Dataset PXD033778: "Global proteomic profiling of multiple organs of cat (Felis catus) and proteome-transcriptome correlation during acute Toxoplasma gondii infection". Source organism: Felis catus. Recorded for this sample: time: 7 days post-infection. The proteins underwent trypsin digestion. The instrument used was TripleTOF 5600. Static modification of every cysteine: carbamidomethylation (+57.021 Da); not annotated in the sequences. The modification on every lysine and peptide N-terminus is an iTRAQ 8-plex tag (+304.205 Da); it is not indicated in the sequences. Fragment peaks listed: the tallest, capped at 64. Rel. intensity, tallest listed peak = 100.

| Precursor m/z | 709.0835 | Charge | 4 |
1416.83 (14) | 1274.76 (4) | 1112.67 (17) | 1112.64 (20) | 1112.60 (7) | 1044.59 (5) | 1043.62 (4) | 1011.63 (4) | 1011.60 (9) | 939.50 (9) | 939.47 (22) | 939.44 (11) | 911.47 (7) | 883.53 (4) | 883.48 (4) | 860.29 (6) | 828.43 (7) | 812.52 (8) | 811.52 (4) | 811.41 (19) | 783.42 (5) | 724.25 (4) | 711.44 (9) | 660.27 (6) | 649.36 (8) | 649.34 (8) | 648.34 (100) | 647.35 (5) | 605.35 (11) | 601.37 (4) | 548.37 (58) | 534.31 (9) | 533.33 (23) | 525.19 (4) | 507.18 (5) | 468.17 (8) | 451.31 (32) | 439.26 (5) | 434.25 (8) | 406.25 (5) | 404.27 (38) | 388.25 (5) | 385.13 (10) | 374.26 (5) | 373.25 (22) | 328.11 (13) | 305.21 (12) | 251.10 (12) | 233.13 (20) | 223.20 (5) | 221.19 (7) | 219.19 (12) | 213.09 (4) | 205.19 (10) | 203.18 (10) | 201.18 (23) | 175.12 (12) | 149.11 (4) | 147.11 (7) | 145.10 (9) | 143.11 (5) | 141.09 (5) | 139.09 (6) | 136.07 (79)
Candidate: VEDYQPYPDDGM(ox)GYGDYPK (firm, 99%)
Chemical formula: C113[13C]14H181N27[15N]2O42S
Matched intensity: 51%
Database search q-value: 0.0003
Protein match: Complex I-ASHI (NMRK1, A0ABI7YWV1)
Neutral mass: 2832.305 Da
Fragment matches:
451.31: y1+
548.37: y2+
711.44: y3+
883.48: y5+
404.27: b1+
533.33: b2+
648.34: b3+
811.41: b4+
939.47: b5+
911.47: a5+
213.09: int PD
328.11: int PDD
385.13: int PDDG
136.07: Imm-Y
305.21: tag ion